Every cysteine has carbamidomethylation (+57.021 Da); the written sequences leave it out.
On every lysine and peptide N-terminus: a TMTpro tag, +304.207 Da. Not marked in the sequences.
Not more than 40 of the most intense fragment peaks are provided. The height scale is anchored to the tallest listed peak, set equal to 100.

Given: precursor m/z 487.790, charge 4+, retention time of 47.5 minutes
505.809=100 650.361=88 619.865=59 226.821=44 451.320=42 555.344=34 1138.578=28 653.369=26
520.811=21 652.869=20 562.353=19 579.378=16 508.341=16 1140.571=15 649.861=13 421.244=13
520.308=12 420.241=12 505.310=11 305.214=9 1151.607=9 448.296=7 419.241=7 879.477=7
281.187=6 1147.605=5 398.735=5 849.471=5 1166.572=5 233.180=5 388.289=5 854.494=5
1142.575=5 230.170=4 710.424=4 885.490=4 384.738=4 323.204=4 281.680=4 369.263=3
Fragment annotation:
  451.320 y1+
  579.378 y2+
  710.424 y3+
  369.263 b1++
  448.296 b3++
  505.809 b4++
  555.344 b5++
  619.865 b6++
  562.353 y2-NH3+
  281.680 y2-NH3++
  305.214 intact tag
Candidate: KSADVEMQK
Conf.: 99%
Lower-ranked matches: -
Calculated monoisotopic mass: 1947.1281 Da | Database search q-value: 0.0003 | Taxon: Bdellovibrio bacteriovorus | Residues the ladder does not order: S2-A3

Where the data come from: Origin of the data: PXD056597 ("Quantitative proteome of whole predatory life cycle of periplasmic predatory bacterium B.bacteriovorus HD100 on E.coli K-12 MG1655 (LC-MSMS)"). Sample from Bdellovibrio bacteriovorus HD100. Proteins were cut into peptides with trypsin. The peptides were measured on Orbitrap Fusion Lumos.